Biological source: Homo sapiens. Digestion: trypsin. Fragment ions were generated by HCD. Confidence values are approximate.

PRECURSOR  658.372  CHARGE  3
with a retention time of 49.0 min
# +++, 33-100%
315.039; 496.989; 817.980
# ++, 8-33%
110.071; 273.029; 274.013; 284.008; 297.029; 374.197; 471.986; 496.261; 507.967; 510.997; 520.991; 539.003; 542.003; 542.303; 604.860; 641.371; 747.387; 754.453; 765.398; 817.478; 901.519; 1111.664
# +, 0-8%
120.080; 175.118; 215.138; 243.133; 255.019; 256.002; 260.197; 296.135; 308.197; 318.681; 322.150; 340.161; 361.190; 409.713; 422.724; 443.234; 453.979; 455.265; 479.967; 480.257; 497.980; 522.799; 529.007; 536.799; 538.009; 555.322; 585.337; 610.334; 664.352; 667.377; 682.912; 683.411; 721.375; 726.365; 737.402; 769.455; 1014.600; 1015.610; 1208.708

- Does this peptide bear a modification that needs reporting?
  No, none to report.

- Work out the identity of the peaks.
  175.118: y1 +R, 443.234: y4 +NPG, 542.303: y5 +V, 641.371: y6 +V, 754.453: y7 +L, 901.519: y8 +F, 1014.600: y9 +I, 1111.664: y10 +P, 1208.708: y11 +P, 604.860: y11 2+, 496.261: b4, 664.352: b6 +PA, 765.398: b7 +T, 480.257: b9 2+ +PP, 536.799: b10 2+ +I, 610.334: b11 2+ +F, 747.387: b7-H2O, 374.197: b7-H2O 2+, 422.724: b8-H2O 2+, 737.402: a7, 308.197: internal PPI, 322.150: internal TTH-H2O, 340.161: internal TTH, 455.265: internal PPIF, 110.071: immonium H, 120.080: immonium F, 1015.610: y9 M+1

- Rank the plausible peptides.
  RTTHPATPPIFLVVNPGR
Confidence in the match: very high, 99%
Not ruled out: none found

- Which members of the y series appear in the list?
  y1, y4, y5, y6, y7, y8, y9, y10 and y11.

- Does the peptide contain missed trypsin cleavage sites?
  1, after R1.